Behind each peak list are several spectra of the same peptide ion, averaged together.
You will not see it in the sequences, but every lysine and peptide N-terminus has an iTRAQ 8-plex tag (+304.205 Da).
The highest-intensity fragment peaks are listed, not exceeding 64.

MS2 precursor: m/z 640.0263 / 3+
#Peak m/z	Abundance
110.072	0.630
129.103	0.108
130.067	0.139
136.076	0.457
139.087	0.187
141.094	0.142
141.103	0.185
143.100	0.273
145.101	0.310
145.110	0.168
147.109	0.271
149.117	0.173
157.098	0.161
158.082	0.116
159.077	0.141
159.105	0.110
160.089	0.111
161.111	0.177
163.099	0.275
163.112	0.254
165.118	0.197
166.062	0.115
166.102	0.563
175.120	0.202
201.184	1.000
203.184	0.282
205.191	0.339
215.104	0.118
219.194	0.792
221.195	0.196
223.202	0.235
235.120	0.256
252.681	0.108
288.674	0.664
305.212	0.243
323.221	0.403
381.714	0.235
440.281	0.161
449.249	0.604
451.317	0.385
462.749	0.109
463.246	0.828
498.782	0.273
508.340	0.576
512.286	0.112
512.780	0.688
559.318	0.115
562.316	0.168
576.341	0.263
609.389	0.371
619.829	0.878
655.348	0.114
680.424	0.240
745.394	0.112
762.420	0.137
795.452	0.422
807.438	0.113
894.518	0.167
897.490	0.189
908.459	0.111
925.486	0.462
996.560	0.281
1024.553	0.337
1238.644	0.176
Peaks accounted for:
451.317 y1 +K
508.340 y2 +G
609.389 y3 +T
680.424 y4 +A
795.452 y5 +D
894.518 y6 +V
576.341 b2 +RD
288.674 b2^2
762.420 b3 +W
381.714 b3^2
925.486 b4 +Y
463.246 b4^2
1024.553 b5 +V
512.780 b5^2
562.316 b6^2 +V
1238.644 b7 +D
619.829 b7^2
655.348 b8^2 +A
559.318 b2-NH3
745.394 b3-NH3
908.459 b4-NH3
897.490 a4
996.560 a5
159.077 internal TG
215.104 internal VD
136.076 immonium Y
305.212 cleaved tag
Peptide candidates:
  RDWYVVDATGK (0.99)
Mods: only the fixed ones | Theoretical neutral mass: 1917.0570 Da | Cleavages seen: 9 of 10 | Protein: Large ribosomal subunit protein uL13 (rplM, P0AA10) | Protein positions: 13-23

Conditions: Sample origin: Escherichia coli. The fragmentation method was HCD.